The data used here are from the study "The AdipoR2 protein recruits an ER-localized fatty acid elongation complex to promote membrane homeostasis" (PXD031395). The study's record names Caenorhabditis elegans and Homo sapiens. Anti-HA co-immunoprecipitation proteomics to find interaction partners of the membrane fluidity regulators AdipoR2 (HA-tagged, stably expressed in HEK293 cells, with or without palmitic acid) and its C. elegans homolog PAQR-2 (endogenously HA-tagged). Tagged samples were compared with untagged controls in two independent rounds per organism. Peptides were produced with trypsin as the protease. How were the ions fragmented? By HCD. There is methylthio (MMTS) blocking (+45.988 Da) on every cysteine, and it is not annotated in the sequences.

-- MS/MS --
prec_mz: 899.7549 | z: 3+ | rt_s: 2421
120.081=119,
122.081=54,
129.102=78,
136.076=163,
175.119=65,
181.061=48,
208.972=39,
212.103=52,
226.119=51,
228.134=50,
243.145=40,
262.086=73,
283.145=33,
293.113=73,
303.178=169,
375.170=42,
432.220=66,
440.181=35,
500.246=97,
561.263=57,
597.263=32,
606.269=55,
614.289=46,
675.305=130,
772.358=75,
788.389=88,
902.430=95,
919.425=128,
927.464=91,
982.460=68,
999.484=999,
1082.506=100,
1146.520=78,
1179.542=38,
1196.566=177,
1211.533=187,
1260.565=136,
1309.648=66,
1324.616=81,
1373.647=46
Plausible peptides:
1) NKDQQSAFYEILNM(+15.99)PNLNEEQR	0.99
Explained intensity: 88% | From protein: Immunoglobulin G-binding protein A (spa, P38507) | Location: 101-122 | Organism: Staphylococcus aureus | Termini: one end was not made by the enzyme
Annotated peaks: 120.08 is immonium F, 136.08 is immonium Y, 175.12 is y1, 212.10 is internal PN, 226.12 is b2-NH3, 228.13 is internal LN, 243.15 is b2, 262.09 is internal NM(+15.99), 293.11 is internal YE, 303.18 is y2, 375.17 is internal LNM(+15.99), 432.22 is y3, 440.18 is internal FYE, 500.25 is y8^2, 561.26 is y4, 597.26 is b5-NH3, 606.27 is b10^2, 614.29 is b5, 675.31 is y5, 772.36 is b7, 788.39 is y6, 902.43 is y7, 919.43 is b8, 982.46 is y8-NH3, 999.48 is y8, 1146.52 is y9, 1196.57 is y10-CH4SO, 1211.53 is b10, 1260.57 is y10, 1309.65 is y11-CH4SO, 1324.62 is b11, 1373.65 is y11